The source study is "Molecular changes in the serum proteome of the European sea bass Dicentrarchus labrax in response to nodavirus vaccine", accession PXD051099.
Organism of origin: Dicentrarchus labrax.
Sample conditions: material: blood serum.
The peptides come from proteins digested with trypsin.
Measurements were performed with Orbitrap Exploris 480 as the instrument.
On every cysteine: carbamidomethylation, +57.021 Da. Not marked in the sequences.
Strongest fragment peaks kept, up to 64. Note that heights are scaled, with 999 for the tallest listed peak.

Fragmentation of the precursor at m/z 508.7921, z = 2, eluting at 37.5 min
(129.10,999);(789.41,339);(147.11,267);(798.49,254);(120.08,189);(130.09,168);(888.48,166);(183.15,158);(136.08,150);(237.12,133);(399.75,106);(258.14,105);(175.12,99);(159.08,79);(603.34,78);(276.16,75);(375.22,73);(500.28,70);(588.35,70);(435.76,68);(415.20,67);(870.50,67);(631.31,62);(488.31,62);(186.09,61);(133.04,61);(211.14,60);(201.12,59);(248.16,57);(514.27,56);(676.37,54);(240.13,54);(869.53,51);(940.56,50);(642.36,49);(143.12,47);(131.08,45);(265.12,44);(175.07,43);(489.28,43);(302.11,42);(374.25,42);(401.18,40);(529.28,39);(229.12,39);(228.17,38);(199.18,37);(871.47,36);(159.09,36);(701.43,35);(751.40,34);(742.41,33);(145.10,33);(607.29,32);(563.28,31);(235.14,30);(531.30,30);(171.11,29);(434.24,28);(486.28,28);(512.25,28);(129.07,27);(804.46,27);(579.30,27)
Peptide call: KVWDIVEK
Chance of being right: 99%
Mods: none
Molecular formula: C48H77N11O13
Calculated mass: 1015.5702 Da
Precursor mass error: -0.6 ppm
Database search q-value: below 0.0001
Protein match: Complement C3 (LOC127354389, A0A8C4HN87)
Organism: Dicentrarchus labrax
Observed mass: 1015.570 Da
Residues whose order the peaks leave open: none
Marked peaks:
129.10 → y1-H2O+
130.09 → y1-NH3+
147.11 → y1+
159.09 → imm W
211.14 → b2-NH3+
228.17 → b2+
258.14 → y2-H2O+
276.16 → y2+
375.22 → y3+
401.18 → internal-VWD
415.20 → internal-WDI
488.31 → y4+
500.28 → prec-NH3++
512.25 → b4-NH3+
514.27 → internal-VWDI
529.28 → b4+
603.34 → y5+
642.36 → b5+
789.41 → y6+
888.48 → y7+